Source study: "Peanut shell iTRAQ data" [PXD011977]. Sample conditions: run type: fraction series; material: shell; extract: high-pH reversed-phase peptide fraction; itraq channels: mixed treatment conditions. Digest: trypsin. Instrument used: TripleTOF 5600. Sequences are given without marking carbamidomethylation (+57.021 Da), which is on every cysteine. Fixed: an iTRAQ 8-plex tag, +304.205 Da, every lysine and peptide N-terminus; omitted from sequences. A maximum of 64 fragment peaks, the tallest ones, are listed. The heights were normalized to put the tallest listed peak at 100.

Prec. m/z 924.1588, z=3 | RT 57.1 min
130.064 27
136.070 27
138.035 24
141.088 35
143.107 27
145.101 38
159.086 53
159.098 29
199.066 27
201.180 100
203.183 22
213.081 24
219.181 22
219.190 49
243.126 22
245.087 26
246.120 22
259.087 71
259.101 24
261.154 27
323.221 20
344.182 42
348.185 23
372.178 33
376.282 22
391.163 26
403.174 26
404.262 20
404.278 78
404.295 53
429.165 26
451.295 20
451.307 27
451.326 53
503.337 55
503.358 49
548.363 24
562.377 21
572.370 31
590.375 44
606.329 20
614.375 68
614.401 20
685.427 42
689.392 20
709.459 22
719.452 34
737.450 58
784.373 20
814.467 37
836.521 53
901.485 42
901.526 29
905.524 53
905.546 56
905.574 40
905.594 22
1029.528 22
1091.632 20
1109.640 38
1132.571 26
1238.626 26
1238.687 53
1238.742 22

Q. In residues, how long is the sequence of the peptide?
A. A total of 18 residues.

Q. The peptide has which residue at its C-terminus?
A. It is lysine (K).

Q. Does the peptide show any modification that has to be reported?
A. No, there is none to report.

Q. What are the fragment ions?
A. 376.282 [a1] | 391.163 [internal-FNE] | 404.278 [b1] | 451.326 [y1] | 503.358 [b2] | 562.377 [a3] | 572.370 [b3-18] | 590.375 [b3] | 614.375 [y2] | 685.427 [y3] | 709.459 [a4] | 719.452 [b4-18] | 737.450 [b4] | 814.467 [y4] | 836.521 [b5] | 901.485 [y5] | 905.546 [b6-18] | 1091.632 [b7-18] | 1109.640 [b7] | 1238.687 [b8]

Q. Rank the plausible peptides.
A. VVSFVSWELFNEQSEAYK (confidence 0.99)

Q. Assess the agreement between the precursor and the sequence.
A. Calculated m/z: 924.1564; error: +2.5 ppm.